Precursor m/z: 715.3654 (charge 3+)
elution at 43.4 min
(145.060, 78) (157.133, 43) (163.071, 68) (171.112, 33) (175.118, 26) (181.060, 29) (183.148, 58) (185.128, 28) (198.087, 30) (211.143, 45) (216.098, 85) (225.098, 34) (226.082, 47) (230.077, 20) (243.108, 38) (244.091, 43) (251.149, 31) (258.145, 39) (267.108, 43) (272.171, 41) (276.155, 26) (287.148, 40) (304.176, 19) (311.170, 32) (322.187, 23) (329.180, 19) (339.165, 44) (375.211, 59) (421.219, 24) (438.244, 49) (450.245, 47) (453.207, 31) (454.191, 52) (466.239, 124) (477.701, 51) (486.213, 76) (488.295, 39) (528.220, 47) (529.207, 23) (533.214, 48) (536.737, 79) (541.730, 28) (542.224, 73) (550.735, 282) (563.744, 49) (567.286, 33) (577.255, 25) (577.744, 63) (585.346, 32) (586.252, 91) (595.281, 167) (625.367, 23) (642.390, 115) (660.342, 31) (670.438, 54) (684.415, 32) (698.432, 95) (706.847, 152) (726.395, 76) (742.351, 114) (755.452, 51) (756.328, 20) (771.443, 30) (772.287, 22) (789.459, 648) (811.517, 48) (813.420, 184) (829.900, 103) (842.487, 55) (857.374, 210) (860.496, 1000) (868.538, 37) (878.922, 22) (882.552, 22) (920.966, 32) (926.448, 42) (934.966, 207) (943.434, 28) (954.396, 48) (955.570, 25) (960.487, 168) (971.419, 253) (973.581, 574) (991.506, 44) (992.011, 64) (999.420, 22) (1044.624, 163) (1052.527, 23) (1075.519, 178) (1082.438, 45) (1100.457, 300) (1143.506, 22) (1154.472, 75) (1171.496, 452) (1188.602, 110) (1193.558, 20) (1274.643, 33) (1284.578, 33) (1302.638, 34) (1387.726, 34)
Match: TNLHEFDNEALAFRPILGS - near certain, 99%
Formula: C96H146N26O30
Calculated mass: 2143.0698 Da
Error: +2.1 ppm
Backbone bonds with an ion: 15 of 18
Protein: SUPPRESSOR-OF-WHITE-APRICOT/SURP RNA-binding domain containing protein 1 (SWAP1, O49570)
Position in protein: 342-360
Measured neutral mass: 2143.074 Da
Termini: one end was not made by the enzyme
Order not fixed by the main ion series: T1-N2, P15-I16, G18-S19
Assigned peaks: y2-18 (145.06); internal AL-28 (157.13); y2 (163.07); internal LG (171.11); internal PI-28 (183.15); internal AL (185.13); b2-18 (198.09); internal PI (211.14); b2 (216.10); internal NE-18 (226.08); internal DN (230.08); internal NE (244.09); internal LH (251.15); y3-18 (258.15); internal HE (267.11); y3 (276.16); internal FR (304.18); b3-18 (311.17); b3 (329.18); internal AFR (375.21); a4 (438.24); b4 (466.24); b8-17(2+) (477.70); b8(2+) (486.21); internal LAFR (488.30); b9-18(2+) (541.73); b9-17(2+) (542.22); b9(2+) (550.74); a5 (567.29); b10-17(2+) (577.74); b10(2+) (586.25); b5 (595.28); y6-17 (625.37); y6 (642.39); b6 (742.35); y7-18 (771.44); y7 (789.46); b14(2+) (829.90); y8-18 (842.49); b7 (857.37); y8 (860.50); b16-17(2+) (926.45); b16(2+) (934.97); b8-17 (954.40); y9-18 (955.57); b8 (971.42); y9 (973.58); b17(2+) (991.51); b17(2+) M+1 (992.01); y10 (1044.62); b9 (1100.46); a10 (1143.51); b10-17 (1154.47); b10 (1171.50); b11 (1284.58)

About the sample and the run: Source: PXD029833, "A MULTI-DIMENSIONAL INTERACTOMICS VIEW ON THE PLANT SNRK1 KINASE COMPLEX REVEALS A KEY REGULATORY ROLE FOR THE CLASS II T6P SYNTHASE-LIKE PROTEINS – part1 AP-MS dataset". Taxon: Arabidopsis thaliana. Proteins were digested with trypsin.